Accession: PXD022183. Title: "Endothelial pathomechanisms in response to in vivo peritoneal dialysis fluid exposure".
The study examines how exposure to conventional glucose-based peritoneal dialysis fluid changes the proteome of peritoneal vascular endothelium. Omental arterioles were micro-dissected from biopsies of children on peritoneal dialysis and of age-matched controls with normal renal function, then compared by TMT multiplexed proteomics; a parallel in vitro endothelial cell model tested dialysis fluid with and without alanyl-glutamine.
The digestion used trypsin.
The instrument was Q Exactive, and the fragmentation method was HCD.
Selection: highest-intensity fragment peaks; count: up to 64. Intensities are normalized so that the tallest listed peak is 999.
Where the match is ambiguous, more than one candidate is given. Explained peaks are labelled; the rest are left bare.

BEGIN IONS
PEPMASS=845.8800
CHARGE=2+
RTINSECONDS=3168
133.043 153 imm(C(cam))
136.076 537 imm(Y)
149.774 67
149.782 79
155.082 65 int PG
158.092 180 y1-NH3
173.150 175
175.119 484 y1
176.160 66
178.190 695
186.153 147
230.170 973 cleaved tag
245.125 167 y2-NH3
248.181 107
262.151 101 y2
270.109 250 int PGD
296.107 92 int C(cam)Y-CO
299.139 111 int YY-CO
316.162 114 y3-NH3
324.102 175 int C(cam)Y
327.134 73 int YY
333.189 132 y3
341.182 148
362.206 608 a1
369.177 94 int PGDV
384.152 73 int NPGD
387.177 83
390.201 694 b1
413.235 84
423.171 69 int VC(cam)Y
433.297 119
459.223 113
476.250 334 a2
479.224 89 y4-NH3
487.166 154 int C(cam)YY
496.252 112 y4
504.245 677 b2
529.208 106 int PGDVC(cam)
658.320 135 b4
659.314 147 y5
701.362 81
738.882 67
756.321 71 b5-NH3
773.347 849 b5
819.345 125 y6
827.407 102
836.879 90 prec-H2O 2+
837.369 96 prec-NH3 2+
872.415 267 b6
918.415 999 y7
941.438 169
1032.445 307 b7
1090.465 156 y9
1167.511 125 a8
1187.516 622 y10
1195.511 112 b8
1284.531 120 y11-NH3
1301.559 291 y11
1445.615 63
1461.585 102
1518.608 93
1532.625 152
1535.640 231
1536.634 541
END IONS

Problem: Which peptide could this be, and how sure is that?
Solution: (tmt)-C(cam)NPGDVC(cam)YYASR 99%

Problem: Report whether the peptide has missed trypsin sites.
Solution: Missed cleavages: none.

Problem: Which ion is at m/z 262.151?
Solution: The ion y2 gives the peak at m/z 262.151; it corresponds to the last 2 residues (SR), charge 1+.

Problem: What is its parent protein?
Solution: Collagen alpha-2(IV) chain (COL4A2, P08572), residues 1549 to 1560.